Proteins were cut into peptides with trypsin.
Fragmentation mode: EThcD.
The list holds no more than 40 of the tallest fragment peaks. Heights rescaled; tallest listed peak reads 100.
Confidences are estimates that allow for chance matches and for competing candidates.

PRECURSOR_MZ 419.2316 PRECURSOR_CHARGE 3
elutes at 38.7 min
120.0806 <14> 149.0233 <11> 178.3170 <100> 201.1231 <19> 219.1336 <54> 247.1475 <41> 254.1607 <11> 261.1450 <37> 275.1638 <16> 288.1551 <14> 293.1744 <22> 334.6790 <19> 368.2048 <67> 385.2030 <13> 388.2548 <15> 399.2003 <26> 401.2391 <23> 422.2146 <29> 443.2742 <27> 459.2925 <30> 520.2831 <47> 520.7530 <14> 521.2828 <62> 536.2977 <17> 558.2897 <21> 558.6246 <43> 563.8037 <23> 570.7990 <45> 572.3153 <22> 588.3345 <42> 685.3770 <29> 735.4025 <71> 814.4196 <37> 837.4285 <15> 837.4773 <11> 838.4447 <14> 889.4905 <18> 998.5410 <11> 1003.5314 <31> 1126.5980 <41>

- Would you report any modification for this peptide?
  Negative.

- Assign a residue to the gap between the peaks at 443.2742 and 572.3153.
  Here the gap is 129.0411, a match for glutamate (E) with its residue mass of 129.0426.

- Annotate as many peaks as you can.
  388.25: y3+ +IQK, 459.29: y4+ +A, 588.33: y5+ +E, 735.40: y6+ +F, 443.27: z4+, 572.32: z5+ +E, 889.49: z8+ +AVF, 1003.53: z9+ +N, 570.80: z10++ +H, 422.21: b4+, 521.28: b5+ +V, 261.15: b5++, 334.68: b6++ +F, 399.20: b7++ +E, 254.16: c2+ +VH, 368.20: c3+ +N, 685.38: c6+ +AVF, 814.42: c7+ +E, 998.54: c9+ +AI, 1126.60: c10+ +Q, 563.80: c10++, 120.08: immonium F

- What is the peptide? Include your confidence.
  VHNAVFEAIQK
Match probability: 0.99